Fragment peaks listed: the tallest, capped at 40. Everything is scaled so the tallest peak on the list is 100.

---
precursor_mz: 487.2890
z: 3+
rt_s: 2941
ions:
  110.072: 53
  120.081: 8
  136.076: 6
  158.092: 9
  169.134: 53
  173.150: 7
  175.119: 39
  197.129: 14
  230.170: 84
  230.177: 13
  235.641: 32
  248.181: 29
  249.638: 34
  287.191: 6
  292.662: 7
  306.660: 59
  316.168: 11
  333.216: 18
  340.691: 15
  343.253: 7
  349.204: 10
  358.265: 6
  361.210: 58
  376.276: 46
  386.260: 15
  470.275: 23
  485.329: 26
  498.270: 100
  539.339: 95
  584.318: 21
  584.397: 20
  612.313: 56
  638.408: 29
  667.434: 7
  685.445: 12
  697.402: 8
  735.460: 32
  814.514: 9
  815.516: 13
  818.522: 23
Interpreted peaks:
* 376.276 = y1 +K[TMT6plex]
* 539.339 = y2 +Y
* 638.408 = y3 +V
* 735.460 = y4 +P
* 361.210 = b1 +[TMT6plex]-M
* 498.270 = b2 +H
* 249.638 = b2^2+
* 612.313 = b3 +N
* 306.660 = b3^2+
* 358.265 = y1-18
* 333.216 = a1
* 470.275 = a2
* 584.318 = a3
* 169.134 = int(PV-28)
* 197.129 = int(PV)
* 110.072 = imm. H
* 136.076 = imm. Y
* 230.170 = whole tag
Potential peptides:
1) [TMT6plex]-MHNIPVYK[TMT6plex] [confident]
Mods: a TMT 6/10/11-plex tag on the N-terminus and a TMT 6/10/11-plex tag on K8
Elemental formula: C62[13C]8H112N14[15N]2O15S
Precursor error: +2.0 ppm
Protein match: Large ribosomal subunit protein mL49 (MRPL49, Q13405)
Observed mass: 1458.845 Da
Order taken from the database: none

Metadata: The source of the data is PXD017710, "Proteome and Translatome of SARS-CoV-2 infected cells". Sample organism: Homo sapiens. Recorded for this sample: run type: fraction series; material: cells; fraction: 6. The digest was prepared with trypsin. The instrument was Q Exactive HF, and the fragmentation method was HCD.